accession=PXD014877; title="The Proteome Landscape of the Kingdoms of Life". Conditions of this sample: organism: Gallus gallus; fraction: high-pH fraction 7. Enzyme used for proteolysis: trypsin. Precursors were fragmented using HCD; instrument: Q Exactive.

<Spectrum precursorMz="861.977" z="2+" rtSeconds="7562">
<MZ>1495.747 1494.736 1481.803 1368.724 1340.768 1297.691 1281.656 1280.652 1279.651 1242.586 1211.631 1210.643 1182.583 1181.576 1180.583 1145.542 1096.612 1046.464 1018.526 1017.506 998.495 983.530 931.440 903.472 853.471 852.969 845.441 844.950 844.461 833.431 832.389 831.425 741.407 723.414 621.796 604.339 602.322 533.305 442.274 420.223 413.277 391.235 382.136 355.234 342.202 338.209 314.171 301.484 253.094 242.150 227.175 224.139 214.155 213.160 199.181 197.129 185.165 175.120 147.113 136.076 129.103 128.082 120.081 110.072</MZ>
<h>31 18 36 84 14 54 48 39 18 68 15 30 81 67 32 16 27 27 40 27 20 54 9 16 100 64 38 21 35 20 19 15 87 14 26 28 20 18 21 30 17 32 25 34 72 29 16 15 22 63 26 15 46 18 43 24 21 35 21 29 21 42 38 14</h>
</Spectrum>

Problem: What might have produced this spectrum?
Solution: QLIASNLELHALSTGR
Conf.: 0.99

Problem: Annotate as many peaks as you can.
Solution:
  853.471 precursor-NH3++
  741.407 y7+
  1368.724 y13+
  852.969 precursor-H2O++
  242.150 b2+
  983.530 y9+
  1297.691 y12+
  1281.656 y12-NH3+ 13C
  214.155 a2+
  199.181 internal-LI-CO
  1280.652 y12-NH3+
  1481.803 y14+
  175.120 y1+
  355.234 b3+
  420.223 y4+
  1210.643 y11+
  338.209 b3-NH3+
  604.339 y6+
  1096.612 y10+
  227.175 internal-LI
  533.305 y5+
  224.139 b2-H2O+
  110.072 Imm-H
  723.414 b7-NH3+

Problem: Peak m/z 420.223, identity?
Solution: The annotation at m/z 420.223 is y4+, which stands for the last 4 residues (STGR), charge 1+.

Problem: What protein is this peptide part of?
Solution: Proteasome subunit beta (cpsmb7, Q7ZT63, Gallus gallus), residues 100 to 115; the same sequence is also encoded elsewhere (other genes: 2).

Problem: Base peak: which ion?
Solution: The ion precursor-NH3++ accounts for m/z 853.471: the whole peptide after loss of ammonia.